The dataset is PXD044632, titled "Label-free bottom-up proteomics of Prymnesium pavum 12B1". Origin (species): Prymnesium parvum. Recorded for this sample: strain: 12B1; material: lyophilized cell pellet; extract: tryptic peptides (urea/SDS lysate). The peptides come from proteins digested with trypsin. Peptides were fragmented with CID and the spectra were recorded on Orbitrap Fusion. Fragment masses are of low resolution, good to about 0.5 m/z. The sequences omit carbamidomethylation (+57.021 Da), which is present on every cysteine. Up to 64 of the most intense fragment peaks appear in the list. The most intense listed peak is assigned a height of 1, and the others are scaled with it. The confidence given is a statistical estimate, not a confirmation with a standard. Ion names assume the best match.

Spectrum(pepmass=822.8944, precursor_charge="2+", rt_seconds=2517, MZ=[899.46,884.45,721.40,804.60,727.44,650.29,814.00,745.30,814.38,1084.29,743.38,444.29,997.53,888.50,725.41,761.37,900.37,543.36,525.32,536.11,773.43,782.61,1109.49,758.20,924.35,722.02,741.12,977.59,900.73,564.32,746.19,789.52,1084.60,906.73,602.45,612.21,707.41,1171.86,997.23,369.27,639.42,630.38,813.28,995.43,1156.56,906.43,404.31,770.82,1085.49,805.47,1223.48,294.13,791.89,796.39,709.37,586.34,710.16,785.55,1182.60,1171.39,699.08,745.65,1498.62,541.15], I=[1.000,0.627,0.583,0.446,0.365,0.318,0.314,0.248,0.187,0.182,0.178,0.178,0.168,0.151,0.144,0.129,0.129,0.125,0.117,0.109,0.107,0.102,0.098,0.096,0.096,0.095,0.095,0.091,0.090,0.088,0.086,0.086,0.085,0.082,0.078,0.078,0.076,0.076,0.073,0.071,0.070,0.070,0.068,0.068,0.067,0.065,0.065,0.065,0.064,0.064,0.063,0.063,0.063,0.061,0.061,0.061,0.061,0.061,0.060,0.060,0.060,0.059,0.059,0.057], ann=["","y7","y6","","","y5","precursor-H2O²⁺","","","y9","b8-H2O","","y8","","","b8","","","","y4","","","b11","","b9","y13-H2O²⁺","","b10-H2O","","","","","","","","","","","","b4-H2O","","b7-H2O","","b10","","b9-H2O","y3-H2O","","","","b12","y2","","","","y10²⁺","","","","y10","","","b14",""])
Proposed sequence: LATTSSSLYANNQM[+15.9949]K (prob. 99%)
Mods: oxidation on M14
Calculated mass: 1643.7825 Da
Error: -5.0 ppm
Matched intensity: 41%
Cleavages seen: 10 of 14
Species: Prymnesium parvum
Order not shown by the fragments: L1-S5